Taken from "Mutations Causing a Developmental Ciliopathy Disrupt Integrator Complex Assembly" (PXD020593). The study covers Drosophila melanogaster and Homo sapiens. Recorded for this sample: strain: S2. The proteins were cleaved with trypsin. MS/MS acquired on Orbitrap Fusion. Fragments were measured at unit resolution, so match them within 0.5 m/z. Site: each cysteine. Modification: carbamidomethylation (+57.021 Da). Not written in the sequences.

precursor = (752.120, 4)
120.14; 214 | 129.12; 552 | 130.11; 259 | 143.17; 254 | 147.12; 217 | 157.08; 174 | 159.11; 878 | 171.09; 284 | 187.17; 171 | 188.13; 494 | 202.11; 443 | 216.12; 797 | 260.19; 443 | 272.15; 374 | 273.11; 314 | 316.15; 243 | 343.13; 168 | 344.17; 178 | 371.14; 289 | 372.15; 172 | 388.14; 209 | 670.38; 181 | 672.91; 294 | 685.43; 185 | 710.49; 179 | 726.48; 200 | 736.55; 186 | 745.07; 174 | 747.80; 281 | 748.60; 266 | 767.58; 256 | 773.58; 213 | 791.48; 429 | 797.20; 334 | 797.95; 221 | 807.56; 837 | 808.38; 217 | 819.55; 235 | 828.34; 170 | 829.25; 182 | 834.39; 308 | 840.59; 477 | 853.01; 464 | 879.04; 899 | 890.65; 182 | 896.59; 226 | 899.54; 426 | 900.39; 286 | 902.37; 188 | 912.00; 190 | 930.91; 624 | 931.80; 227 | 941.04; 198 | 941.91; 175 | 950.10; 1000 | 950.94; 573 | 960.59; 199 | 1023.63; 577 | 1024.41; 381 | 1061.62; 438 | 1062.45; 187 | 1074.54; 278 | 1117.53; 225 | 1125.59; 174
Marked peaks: 879.04 [y24+++], 807.56 [y22+++], 216.12 [b2], 930.91 [y26+++], 129.12 [y1-H2O], 188.13 [a2], 840.59 [y23+++], 853.01 [y15++], 260.19 [y2], 1061.62 [y19++], 747.80 [precursor-H2O++++], 147.12 [y1], 960.59 [y17++], 912.00 [y25+++], 344.17 [a4], 1125.59 [y20++]
Putative peptide: NTGVDVGLQSDSKPETTLNDKQDSTDLK, 0.90
Formula: C123H205N35O52 | Calculated mass: 3004.4473 Da | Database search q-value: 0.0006 | Organism: Drosophila melanogaster | Measured neutral mass: 3004.451 Da